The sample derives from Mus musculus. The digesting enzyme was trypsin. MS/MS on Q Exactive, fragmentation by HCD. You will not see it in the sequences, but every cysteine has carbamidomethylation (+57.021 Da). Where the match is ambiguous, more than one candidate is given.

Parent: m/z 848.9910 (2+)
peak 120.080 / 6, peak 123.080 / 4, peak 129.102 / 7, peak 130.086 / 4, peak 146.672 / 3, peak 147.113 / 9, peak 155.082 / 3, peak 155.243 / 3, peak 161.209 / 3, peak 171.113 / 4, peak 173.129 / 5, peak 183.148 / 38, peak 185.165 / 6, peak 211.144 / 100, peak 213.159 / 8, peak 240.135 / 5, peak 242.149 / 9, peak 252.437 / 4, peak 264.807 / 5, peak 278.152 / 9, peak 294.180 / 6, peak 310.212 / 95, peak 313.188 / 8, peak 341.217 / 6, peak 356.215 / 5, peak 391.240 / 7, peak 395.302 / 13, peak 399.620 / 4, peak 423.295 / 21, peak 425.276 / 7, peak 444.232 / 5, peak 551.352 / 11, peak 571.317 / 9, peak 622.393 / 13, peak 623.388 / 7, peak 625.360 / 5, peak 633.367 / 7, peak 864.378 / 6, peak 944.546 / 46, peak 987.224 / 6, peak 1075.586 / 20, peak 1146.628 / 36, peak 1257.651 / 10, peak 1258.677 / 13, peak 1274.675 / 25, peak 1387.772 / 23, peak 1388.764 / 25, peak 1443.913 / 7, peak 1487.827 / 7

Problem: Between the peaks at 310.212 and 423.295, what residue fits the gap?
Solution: The observed gap, 113.083, agrees with the residue mass of leucine or isoleucine (L/I), 113.084.

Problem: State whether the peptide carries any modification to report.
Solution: No reportable modification.

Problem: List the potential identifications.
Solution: PLVIQAMPTLIELMK (99%)

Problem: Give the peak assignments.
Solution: 211.144 b2 | 310.212 b3 | 944.546 y8 | 183.148 a2 | 1146.628 y10 | 1388.764 y12 isotope | 1274.675 y11 | 1387.772 y12 | 423.295 b4 | 1075.586 y9 | 395.302 a4 | 622.393 b6 | 551.352 b5 | 1257.651 y11-17 | 242.149 IQ internal | 278.152 y2 | 147.113 y1 | 313.188 IQA internal | 213.159 LV internal | 391.240 y3 | 633.367 y5 | 129.102 y1-18 | 425.276 PTLI internal | 185.165 LV-28 internal | 341.217 VIQ internal | 356.215 LIE internal | 130.086 y1-17